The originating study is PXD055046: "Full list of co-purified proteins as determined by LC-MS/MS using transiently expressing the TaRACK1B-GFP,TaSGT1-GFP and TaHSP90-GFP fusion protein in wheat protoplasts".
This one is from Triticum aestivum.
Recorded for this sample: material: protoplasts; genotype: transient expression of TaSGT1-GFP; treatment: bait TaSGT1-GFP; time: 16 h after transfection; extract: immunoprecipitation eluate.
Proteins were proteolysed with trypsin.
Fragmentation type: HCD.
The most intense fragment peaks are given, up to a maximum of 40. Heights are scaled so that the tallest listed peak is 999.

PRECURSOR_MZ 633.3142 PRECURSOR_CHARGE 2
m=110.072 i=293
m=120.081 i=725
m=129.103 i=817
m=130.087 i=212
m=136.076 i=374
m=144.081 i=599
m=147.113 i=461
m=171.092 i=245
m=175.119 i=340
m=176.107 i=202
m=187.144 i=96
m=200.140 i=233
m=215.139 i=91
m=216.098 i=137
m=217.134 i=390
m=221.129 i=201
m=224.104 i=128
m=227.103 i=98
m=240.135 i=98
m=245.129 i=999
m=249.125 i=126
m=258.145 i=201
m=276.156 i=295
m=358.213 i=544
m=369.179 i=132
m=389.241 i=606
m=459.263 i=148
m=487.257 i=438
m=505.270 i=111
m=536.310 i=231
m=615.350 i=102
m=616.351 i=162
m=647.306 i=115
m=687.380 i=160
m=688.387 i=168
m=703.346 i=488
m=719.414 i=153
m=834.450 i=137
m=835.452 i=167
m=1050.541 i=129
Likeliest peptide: FTSNLPAEAMGK (prob. 90%)
PTMs: none | Chemical formula: C55H88N14O18S | Error: +1.3 ppm | Bonds covered: 3 of 11 | Measured neutral mass: 1264.614 Da | Residues whose order the peaks leave open: F1-T2, S3-L5, P6-G11
Identified fragments: 147.113 y1, 703.346 y7, 249.125 b2, 129.103 y1-H2O, 130.087 y1-NH3, 221.129 a2, 120.081 imm(F)